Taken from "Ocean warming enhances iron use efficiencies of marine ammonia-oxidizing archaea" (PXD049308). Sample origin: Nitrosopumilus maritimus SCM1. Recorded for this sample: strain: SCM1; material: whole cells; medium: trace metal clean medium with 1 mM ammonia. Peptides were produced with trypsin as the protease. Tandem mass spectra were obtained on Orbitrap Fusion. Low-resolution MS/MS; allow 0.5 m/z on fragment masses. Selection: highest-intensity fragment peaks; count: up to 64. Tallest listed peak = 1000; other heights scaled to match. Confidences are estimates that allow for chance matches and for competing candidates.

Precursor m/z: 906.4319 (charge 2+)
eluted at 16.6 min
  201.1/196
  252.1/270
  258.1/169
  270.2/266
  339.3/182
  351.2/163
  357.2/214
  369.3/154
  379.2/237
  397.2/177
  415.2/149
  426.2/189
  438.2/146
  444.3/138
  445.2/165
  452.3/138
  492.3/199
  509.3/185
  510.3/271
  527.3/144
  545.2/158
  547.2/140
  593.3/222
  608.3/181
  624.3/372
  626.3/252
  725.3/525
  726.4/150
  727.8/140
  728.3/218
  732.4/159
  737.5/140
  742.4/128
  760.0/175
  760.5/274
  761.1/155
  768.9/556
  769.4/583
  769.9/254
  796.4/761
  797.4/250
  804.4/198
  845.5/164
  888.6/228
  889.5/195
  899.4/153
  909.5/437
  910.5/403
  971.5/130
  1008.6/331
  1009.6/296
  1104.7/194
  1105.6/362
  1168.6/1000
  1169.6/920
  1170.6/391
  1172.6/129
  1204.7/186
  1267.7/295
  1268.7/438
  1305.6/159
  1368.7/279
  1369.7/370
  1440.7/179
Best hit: TSSPATVC[Carbamidomethyl]VIATGDM[Oxidation]GTK (firm)
Elemental formula: C73H126N20O29S2 | Error: +2.8 ppm | Explained intensity: 43% | Backbone bonds with an ion: 10 of 17 | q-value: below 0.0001 | Protein: Large ribosomal subunit protein uL1 (rpl1, A9A579) | Location: 53-70 | Species: Nitrosopumilus maritimus | Measured neutral mass: 1810.849 Da | Order not fixed by the main ion series: T1-S3, P4-A5, G13-D14, M15-K18
Fragment matches: y4 at 452.3, y6 at 624.3, y7 at 725.3, y8 at 796.4, y9 at 909.5, y10 at 1008.6, y11 at 1168.6, y12 at 1267.7, y13 at 1368.7, y15 2+ at 768.9, b5 at 444.3, b6 at 545.2, b8 at 804.4, b3-H2O at 258.1, b5-H2O at 426.2, b6-H2O at 527.3, b7-H2O at 626.3, y7 13C at 726.4, y8 13C at 797.4, y11 13C at 1169.6